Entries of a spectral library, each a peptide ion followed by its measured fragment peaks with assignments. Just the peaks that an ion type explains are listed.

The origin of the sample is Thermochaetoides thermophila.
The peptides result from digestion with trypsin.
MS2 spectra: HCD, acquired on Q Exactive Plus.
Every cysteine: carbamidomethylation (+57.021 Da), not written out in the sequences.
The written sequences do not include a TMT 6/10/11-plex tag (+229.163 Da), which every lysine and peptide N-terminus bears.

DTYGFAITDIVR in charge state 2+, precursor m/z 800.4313
175.118 = 0.66 = y1
230.170 = 0.38 = tag ion
257.160 = 0.15 = y2-17
274.186 = 0.09 = y2
330.165 = 0.08 = int(ITD)
345.196 = 0.48 = b1
387.270 = 0.94 = y3
418.248 = 0.14 = a2
446.244 = 0.27 = b2
581.313 = 0.10 = a3
603.343 = 0.09 = y5
609.307 = 0.24 = b3
666.328 = 0.30 = b4
716.427 = 0.10 = y6
785.400 = 0.15 = a5
787.466 = 0.12 = y7
791.426 = 0.29 = precursor-18^2+
813.396 = 0.44 = b5
856.435 = 0.08 = a6
884.434 = 0.85 = b6
934.535 = 0.13 = y8
991.555 = 0.37 = y9
997.516 = 0.35 = b7
1098.564 = 0.09 = b8
1154.617 = 0.33 = y10
1213.590 = 1.00 = b9
1255.666 = 0.65 = y11
1326.676 = 0.17 = b10
1425.737 = 0.14 = b11
Reliability: almost certain

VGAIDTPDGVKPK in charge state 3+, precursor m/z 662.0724
230.170 = 0.45 = tag ion
301.243 = 0.12 = a1
329.238 = 0.19 = b1
376.275 = 0.19 = y1
386.259 = 0.06 = b2
415.796 = 0.08 = y3^2+
457.296 = 0.14 = b3
473.327 = 0.44 = y2
493.841 = 1.00 = y5^2+
570.381 = 0.09 = b4
599.881 = 0.16 = y7^2+
650.405 = 0.36 = y8^2+
656.069 = 0.12 = precursor-18^3+
685.407 = 0.51 = b5
707.917 = 0.09 = y9^2+
756.444 = 0.23 = b11^2+
786.455 = 0.14 = b6
828.484 = 0.19 = y12^2+
998.534 = 0.38 = b8
1198.755 = 0.09 = y7
Reliability: almost certain

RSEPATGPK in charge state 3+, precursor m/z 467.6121
230.170 = 0.39 = tag ion
237.167 = 0.43 = y2^2+
265.678 = 0.18 = y3^2+
301.676 = 0.56 = b3^2+
350.203 = 0.13 = b4^2+
376.275 = 0.53 = y1
385.720 = 0.18 = b5^2+
436.244 = 0.23 = b6^2+
461.610 = 0.33 = precursor-18^3+
464.755 = 0.19 = b7^2+
473.327 = 1.00 = y2
530.349 = 0.64 = y3
585.318 = 0.44 = b3-17
602.345 = 0.12 = b3
631.397 = 0.42 = y4
702.430 = 0.11 = y5
742.442 = 0.08 = a5
753.411 = 0.14 = b5-17
770.435 = 0.16 = b5
799.486 = 0.38 = y6
928.507 = 0.11 = b7
Reliability: almost certain

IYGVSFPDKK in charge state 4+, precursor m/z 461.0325
120.081 = 0.42 = Imm-F
136.075 = 0.02 = Imm-Y
213.087 = 0.01 = int(PD)
230.170 = 0.11 = tag ion
315.258 = 0.05 = a1
315.875 = 0.12 = y4^3+
343.253 = 0.09 = b1
367.269 = 0.19 = y2^2+
376.275 = 0.06 = y1
424.783 = 0.19 = y3^2+
473.309 = 1.00 = y4^2+
478.321 = 0.01 = a2
506.317 = 0.09 = b2
546.844 = 0.08 = y5^2+
563.338 = 0.41 = b3
590.359 = 0.12 = y6^2+
634.412 = 0.07 = a4
662.406 = 0.19 = b4
721.444 = 0.03 = a5
731.428 = 0.23 = b5-18
749.438 = 0.23 = b5
Reliability: almost certain

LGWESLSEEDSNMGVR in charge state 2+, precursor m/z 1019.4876
175.118 = 0.28 = y1
230.169 = 0.79 = tag ion
315.258 = 0.25 = a1
343.253 = 0.35 = b1
400.274 = 0.26 = b2
558.359 = 0.20 = a3
586.355 = 0.18 = b3
663.323 = 1.00 = y6
687.400 = 0.10 = a4
715.397 = 0.41 = b4
778.349 = 0.16 = y7
802.428 = 0.27 = b5
887.519 = 0.09 = a6
907.393 = 0.14 = y8
915.511 = 0.24 = b6
1010.485 = 0.31 = precursor-18^2+
1036.431 = 0.09 = y9
1123.465 = 0.27 = y10
1131.585 = 0.14 = b8
1236.551 = 0.10 = y11
1260.631 = 0.11 = b9
1323.581 = 0.34 = y12
1375.654 = 0.35 = b10
1452.621 = 0.18 = y13
1695.725 = 0.18 = y15
Reliability: almost certain

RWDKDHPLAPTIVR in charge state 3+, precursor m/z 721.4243
175.119 = 0.28 = y1
230.169 = 0.24 = tag ion
571.821 = 0.11 = b5-17^2+
580.333 = 1.00 = b5^2+
585.369 = 0.10 = y5
648.862 = 0.21 = b6^2+
656.411 = 0.09 = y6
687.376 = 0.14 = b3
715.418 = 0.13 = precursor-18^3+
715.750 = 0.39 = precursor-17^3+
738.447 = 0.12 = y11^2+
789.448 = 0.10 = b9^2+
866.549 = 0.28 = y8
889.001 = 0.06 = y13^2+
994.565 = 0.11 = b13^2+
1003.603 = 0.73 = y9
Reliability: almost certain